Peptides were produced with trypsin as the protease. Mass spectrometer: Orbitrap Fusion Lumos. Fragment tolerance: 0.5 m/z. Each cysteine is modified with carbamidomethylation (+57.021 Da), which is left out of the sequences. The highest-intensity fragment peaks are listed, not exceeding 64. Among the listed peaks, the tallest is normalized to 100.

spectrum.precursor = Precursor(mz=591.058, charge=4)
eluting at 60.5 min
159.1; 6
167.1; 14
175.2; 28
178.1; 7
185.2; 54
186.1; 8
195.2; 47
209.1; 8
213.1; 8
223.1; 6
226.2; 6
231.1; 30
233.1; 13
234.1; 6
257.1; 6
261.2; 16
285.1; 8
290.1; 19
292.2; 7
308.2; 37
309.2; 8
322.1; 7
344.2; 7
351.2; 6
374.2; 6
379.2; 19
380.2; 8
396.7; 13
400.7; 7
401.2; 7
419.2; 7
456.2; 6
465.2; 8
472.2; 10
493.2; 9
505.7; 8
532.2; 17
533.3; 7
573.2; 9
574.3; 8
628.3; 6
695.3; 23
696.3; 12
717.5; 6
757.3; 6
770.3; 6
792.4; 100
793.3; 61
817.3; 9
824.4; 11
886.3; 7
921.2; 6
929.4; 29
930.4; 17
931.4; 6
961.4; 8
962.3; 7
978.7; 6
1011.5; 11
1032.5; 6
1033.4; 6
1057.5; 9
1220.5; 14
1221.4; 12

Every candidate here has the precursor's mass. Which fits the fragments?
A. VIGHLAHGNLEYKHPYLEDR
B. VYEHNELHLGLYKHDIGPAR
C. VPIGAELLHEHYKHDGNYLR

The answer is A. Ion matches (b and y): 17 for A, 9 for B and 6 for C.

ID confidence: 99%
Assignments: 175.2 is y1+; 185.2 is a2+; 195.2 is b2-H2O+; 213.1 is b2+; 261.2 is b5++; 290.1 is y2+; 396.7 is y6++; 401.2 is y3-H2O+; 419.2 is y3+; 465.2 is y7++; 532.2 is y4+; 533.3 is y4+ isotope; 695.3 is y5+; 696.3 is y5+ isotope; 792.4 is y6+; 793.3 is y6+ isotope; 817.3 is y13++; 929.4 is y7+; 930.4 is y7+ isotope; 1057.5 is y8+; 1220.5 is y9+; 1221.4 is y9+ isotope